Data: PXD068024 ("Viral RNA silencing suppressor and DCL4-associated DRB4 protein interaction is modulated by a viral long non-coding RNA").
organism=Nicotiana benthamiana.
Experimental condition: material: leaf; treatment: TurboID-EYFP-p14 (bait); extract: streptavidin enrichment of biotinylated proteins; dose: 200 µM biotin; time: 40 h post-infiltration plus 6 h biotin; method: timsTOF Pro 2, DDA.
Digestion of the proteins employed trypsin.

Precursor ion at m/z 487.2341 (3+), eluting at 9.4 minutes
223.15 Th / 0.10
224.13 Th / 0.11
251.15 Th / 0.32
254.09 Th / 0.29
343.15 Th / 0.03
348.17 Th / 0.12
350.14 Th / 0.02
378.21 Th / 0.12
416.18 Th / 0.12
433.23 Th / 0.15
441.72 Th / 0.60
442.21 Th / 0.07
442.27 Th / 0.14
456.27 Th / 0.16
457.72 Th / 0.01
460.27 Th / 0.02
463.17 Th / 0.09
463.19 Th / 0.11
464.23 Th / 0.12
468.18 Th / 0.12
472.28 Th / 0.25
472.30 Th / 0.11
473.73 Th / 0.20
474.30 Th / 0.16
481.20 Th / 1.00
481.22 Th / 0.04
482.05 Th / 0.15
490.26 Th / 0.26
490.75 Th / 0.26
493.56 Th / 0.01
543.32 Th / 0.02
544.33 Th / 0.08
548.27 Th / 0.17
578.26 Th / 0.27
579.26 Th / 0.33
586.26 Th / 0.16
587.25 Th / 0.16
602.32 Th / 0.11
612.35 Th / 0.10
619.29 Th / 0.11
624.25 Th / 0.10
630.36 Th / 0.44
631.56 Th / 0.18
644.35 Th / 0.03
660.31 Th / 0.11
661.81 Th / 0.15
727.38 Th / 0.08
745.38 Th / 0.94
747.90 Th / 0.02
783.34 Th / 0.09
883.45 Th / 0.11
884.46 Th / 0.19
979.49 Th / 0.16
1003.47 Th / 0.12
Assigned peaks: a2+ 223.15; b2+ 251.15; b3-H2O+ 348.17; internal-DPH 350.14; y8++ 441.72; b4-H2O+ 463.19; y4+ 472.28; b4+ 481.20; y9++ 490.26; y5+ 543.32; b5+ 578.26; y6-H2O+ 612.35; y6+ 630.36; y12++ 661.81; y7-H2O+ 727.38; y7+ 745.38; y9+ 979.49
Suggested sequence: HIDDPHDSAPSIR
Posterior probability: 0.99
Molecular formula: C61H94N20O22 | Calculated mass: 1458.6852 Da | Mass error: -3.2 ppm | Explained intensity: 52% | Bond coverage: 8 of 12 | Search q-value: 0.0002